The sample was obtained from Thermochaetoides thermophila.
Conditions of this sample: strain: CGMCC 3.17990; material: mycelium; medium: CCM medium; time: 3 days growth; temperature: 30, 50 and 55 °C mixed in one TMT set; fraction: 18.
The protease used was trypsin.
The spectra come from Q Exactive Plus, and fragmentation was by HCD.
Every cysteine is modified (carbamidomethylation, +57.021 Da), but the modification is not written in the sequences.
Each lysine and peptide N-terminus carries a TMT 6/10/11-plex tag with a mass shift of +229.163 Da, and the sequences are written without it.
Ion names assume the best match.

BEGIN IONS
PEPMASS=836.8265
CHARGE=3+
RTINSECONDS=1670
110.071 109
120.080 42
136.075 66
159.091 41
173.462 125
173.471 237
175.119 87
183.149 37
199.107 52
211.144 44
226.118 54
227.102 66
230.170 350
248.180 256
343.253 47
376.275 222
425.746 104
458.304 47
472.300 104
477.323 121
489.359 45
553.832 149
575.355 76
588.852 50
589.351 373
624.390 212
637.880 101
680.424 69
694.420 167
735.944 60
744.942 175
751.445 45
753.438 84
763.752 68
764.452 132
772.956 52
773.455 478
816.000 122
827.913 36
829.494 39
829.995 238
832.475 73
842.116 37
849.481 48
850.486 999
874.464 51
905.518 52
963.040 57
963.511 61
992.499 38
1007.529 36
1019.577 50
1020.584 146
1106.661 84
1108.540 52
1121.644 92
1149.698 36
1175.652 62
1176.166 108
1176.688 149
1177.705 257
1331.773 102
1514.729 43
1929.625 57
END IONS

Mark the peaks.
376.275 is y1, 477.323 is y2, 624.390 is y3, 753.438 is y4, 850.486 is y5, 425.746 is y5++, 1020.584 is y7, 1121.644 is y8, 1331.773 is y10, 343.253 is b1, 472.300 is b4++, 1106.661 is b5, 553.832 is b5++, 1177.705 is b6, 589.351 is b6++, 637.880 is b7++, 694.420 is b8++, 744.942 is b9++, 773.455 is b10++, 829.995 is b11++, 832.475 is y5-H2O, 735.944 is b9-H2O++, 764.452 is b10-H2O++, 1149.698 is a6, 183.149 is int(PI-CO), 199.107 is int(PE-CO), 211.144 is int(PI), 227.102 is int(PE), 120.080 is Imm-F, 136.075 is Imm-Y, 230.170 is intact tag

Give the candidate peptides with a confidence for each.
LNKEYAPITGLPEFTK
Conf.: firm, 99%
Not ruled out: -

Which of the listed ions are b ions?
b1, b4, b5, b6, b7, b8, b9, b10 and b11.